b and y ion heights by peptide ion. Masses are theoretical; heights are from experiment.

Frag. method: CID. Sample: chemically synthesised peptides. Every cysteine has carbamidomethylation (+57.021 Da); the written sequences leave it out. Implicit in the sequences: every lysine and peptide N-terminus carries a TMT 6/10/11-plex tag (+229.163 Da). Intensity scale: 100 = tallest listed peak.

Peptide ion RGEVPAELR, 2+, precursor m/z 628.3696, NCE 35
'288.203','77' y2
'386.271','10' b1
'417.246','1' y3
'420.250','2' b6²⁺
'443.293','2' b2
'484.772','12' b7²⁺
'541.314','11' b8²⁺
'572.335','18' b3
'585.336','8' y5
'671.404','7' b4
'684.404','17' y6
'813.446','2' y7
'839.494','7' b6
'870.468','24' y8
'968.536','100' b7
'1081.620','18' b8

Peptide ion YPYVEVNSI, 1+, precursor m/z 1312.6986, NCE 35
'393.234','13' b1
'490.286','3' b2
'561.288','1' y5
'653.350','24' b3
'752.418','42' b4
'881.461','100' b5
'920.472','40' y8
'980.529','70' b6
'1094.572','58' b7
'1181.604','40' b8

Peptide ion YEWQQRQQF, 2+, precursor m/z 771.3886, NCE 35
'294.145','1' y2
'393.234','26' b1
'417.714','1' y6²⁺
'422.203','2' y3
'510.754','3' y7²⁺
'522.276','61' b2
'560.790','45' b6²⁺
'575.275','1' y8²⁺
'578.305','18' y4
'624.820','24' b7²⁺
'688.849','100' b8²⁺
'706.363','20' y5
'708.355','32' b3
'834.422','16' y6
'836.414','46' b4
'964.473','29' b5
'1020.501','72' y7
'1120.574','13' b6
'1149.544','39' y8
'1248.632','4' b7

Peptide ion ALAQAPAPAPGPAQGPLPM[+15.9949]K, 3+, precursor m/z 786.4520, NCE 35
'301.207','1' b1
'310.686','3' y3²⁺
'367.228','1' y4²⁺
'376.276','11' y1
'414.291','2' b2
'415.754','4' y5²⁺
'444.265','3' y6²⁺
'508.294','3' y7²⁺
'523.311','1' y2
'543.813','3' y8²⁺
'592.339','6' y9²⁺
'613.387','5' b4
'620.364','10' y3
'620.850','4' y10²⁺
'669.376','100' y11²⁺
'684.424','7' b5
'704.895','4' y12²⁺
'733.448','6' y4
'753.421','50' y13²⁺
'830.501','13' y5
'837.466','6' y15²⁺
'852.514','20' b7
'872.984','10' y16²⁺
'887.522','15' y6
'937.014','2' y17²⁺
'1015.581','5' y7
'1020.604','50' b9
'1029.074','1' y19²⁺
'1174.678','4' b11
'1183.671','4' y9
'1337.745','2' y11
'1342.768','2' b13
'1470.827','3' b14
'1527.848','2' b15

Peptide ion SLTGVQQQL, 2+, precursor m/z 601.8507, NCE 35
'260.160','12' y2
'317.202','4' b1
'388.219','15' y3
'430.286','42' b2
'516.278','31' y4
'531.334','17' b3
'615.346','2' y5
'672.367','6' y6
'687.424','100' b5
'773.415','12' y7
'815.482','83' b6
'886.499','4' y8
'943.541','40' b7